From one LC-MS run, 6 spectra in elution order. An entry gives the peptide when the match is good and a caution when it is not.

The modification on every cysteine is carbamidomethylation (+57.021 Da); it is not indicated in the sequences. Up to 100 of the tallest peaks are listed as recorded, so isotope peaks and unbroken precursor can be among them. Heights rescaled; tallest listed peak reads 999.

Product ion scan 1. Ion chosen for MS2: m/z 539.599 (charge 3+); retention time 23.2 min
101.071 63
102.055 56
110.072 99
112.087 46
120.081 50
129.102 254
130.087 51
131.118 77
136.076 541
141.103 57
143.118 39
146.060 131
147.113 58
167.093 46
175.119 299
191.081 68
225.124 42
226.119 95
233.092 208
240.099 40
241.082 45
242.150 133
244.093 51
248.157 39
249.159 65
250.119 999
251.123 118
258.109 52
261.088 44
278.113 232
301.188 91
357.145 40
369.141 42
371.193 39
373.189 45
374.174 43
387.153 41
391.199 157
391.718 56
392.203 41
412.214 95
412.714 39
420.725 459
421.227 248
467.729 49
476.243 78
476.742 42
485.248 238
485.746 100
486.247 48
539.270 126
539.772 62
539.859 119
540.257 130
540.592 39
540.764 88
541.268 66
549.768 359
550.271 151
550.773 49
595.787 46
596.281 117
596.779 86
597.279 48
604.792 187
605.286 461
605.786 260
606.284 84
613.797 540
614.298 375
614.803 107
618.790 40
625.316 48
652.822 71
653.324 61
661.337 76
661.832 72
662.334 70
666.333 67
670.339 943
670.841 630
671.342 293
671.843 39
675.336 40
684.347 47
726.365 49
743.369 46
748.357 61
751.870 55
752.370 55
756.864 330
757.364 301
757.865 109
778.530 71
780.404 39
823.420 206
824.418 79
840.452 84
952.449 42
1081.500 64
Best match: NYLQEEPTSSHRR
Estimated confidence: 98%
Annotated peaks: 250.119 -> a2; 670.339 -> y11²⁺; 670.841 -> y11²⁺ M+1; 136.076 -> Y immonium; 613.797 -> y10²⁺; 605.286 -> y10-NH3²⁺; 420.725 -> y7²⁺; 614.298 -> y10²⁺ M+1; 549.768 -> y9²⁺; 175.119 -> y1; 671.342 -> y11²⁺ M+2; 605.786 -> y10-NH3²⁺ M+1; 421.227 -> y7²⁺ M+1; 485.248 -> y8²⁺; 278.113 -> b2; 823.420 -> y7-NH3; 604.792 -> y10-H2O²⁺; 391.199 -> b3; 550.271 -> y9²⁺ M+1; 242.150 -> internal-LQ; 251.123 -> a2 M+1; 614.803 -> y10²⁺ M+2; 485.746 -> y8²⁺ M+1; 110.072 -> H immonium; 412.214 -> y7-NH3²⁺; 606.284 -> y10-NH3²⁺ M+2; 824.418 -> y7-NH3 M+1; 476.243 -> y8-H2O²⁺; 661.337 -> y11-H2O²⁺; 666.333 -> internal-PTSSHR; 1081.500 -> y9-NH3; 101.071 -> Q immonium; 102.055 -> E immonium; 751.870 -> y12²⁺; 752.370 -> y12²⁺ M+1; 258.109 -> internal-QE; 550.773 -> y9²⁺ M+2; 726.365 -> y6-NH3; 625.316 -> y5-NH3; 486.247 -> y8²⁺ M+2; 112.087 -> R-NH3 immonium; 373.189 -> b3-H2O; 261.088 -> b2-NH3; 374.174 -> b3-NH3; 369.141 -> internal-QEE-H2O; 476.742 -> y8-H2O²⁺ M+1; 392.203 -> b3 M+1; 387.153 -> internal-QEE; 240.099 -> internal-QE-H2O; 412.714 -> y7-NH3²⁺ M+1; 371.193 -> internal-LQE; 671.843 -> y11²⁺ M+3

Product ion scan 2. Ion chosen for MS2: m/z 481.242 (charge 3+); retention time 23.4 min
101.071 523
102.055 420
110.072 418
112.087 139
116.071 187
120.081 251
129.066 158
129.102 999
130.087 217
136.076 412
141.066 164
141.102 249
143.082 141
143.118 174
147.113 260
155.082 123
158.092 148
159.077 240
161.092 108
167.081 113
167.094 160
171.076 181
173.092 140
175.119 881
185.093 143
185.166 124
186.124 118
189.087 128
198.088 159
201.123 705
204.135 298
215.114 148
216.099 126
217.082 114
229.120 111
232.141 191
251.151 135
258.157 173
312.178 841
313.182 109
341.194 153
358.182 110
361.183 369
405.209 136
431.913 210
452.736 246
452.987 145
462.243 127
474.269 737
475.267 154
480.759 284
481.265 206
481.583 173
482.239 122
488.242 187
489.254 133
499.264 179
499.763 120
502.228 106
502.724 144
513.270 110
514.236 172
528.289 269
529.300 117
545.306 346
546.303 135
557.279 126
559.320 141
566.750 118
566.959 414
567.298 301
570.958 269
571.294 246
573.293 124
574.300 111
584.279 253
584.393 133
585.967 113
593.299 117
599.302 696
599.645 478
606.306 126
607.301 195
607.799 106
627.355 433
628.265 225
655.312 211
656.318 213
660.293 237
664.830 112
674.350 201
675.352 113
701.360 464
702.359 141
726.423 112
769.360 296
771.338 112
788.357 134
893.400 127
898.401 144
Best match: no confident match

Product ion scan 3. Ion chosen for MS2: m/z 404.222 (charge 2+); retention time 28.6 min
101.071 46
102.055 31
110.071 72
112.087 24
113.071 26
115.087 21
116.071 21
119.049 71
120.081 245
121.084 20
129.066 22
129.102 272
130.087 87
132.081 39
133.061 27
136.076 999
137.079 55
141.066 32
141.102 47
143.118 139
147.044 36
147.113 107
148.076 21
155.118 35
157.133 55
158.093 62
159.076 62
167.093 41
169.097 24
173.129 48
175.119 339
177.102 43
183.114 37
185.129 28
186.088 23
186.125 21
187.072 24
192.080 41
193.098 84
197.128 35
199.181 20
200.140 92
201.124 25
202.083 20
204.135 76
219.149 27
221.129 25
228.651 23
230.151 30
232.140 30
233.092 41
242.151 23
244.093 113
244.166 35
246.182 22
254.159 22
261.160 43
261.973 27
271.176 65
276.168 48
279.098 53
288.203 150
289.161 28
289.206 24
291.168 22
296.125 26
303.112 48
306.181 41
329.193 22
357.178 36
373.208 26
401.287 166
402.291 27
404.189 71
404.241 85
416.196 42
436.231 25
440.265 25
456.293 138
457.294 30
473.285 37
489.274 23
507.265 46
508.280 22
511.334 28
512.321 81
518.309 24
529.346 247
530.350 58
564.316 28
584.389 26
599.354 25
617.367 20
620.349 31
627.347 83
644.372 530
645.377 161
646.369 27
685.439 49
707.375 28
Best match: none found

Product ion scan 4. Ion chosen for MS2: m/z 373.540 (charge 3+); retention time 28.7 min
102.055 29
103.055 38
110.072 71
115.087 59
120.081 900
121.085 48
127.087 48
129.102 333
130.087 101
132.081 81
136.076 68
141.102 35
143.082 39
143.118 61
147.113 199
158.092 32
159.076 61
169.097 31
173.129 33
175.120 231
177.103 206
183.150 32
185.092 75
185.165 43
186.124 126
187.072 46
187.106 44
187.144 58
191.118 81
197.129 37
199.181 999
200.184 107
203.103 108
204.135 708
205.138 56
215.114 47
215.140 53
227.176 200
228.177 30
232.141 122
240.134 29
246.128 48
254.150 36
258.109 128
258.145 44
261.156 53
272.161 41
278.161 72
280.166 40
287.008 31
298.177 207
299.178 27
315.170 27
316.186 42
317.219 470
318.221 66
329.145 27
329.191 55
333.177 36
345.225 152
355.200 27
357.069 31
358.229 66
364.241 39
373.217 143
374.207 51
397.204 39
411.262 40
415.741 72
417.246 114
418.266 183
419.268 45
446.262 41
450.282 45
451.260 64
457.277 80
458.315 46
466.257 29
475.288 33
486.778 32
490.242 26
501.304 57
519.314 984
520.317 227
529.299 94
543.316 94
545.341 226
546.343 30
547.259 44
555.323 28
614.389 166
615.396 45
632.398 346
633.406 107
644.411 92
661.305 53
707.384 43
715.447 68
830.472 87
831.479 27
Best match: no reliable match

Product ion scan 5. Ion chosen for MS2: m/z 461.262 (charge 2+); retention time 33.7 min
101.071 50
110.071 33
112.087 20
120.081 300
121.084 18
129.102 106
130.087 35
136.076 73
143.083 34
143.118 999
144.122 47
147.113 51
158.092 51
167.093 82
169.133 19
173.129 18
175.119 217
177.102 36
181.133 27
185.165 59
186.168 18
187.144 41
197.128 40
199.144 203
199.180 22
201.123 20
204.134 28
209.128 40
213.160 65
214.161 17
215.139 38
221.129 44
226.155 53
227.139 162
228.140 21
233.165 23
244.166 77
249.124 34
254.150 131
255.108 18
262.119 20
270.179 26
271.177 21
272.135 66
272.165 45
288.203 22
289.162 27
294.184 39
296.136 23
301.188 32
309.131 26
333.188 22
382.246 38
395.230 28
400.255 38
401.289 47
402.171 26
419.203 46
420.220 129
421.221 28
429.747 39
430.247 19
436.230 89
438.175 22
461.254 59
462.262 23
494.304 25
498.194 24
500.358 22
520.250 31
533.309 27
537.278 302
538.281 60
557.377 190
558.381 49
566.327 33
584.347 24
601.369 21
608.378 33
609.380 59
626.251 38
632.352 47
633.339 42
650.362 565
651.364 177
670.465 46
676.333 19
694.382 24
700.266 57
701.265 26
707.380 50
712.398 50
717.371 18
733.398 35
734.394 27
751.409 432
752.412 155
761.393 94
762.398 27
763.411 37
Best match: no reliable match

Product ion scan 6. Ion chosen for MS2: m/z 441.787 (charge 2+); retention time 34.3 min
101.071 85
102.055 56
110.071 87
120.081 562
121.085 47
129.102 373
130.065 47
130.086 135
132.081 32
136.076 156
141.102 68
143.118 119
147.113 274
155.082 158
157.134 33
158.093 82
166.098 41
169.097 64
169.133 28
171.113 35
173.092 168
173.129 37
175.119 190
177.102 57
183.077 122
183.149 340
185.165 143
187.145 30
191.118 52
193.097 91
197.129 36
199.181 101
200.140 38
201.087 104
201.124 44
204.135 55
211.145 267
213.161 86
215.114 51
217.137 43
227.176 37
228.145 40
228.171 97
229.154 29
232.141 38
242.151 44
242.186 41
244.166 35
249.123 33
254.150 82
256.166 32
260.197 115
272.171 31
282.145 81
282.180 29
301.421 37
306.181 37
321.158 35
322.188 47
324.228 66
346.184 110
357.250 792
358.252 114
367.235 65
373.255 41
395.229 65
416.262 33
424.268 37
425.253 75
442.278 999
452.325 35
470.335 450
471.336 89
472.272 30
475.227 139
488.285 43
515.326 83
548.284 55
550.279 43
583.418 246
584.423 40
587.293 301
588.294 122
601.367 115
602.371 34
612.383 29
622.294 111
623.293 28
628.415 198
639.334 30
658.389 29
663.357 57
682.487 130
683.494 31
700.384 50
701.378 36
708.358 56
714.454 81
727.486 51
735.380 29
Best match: EAVILPIK
Estimated confidence: 95%
Annotated peaks: 357.250 -> y3; 470.335 -> y4; 129.102 -> y1-H2O; 147.113 -> y1; 583.418 -> y5; 173.092 -> a2; 130.086 -> y1-NH3; 682.487 -> y6; 183.077 -> b2-H2O; 260.197 -> y2; 358.252 -> y3 M+1; 201.087 -> b2; 471.336 -> y4 M+1; 282.145 -> b3-H2O; 324.228 -> internal-ILP; 395.229 -> b4-H2O; 102.055 -> a1; 242.186 -> y2-H2O; 584.423 -> y5 M+1; 452.325 -> y4-H2O; 683.494 -> y6 M+1

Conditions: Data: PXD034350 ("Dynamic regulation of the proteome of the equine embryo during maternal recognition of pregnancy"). The sample was prepared from Equus caballus. Digestion protease: trypsin. Instrument: Q Exactive HF; fragmentation: HCD.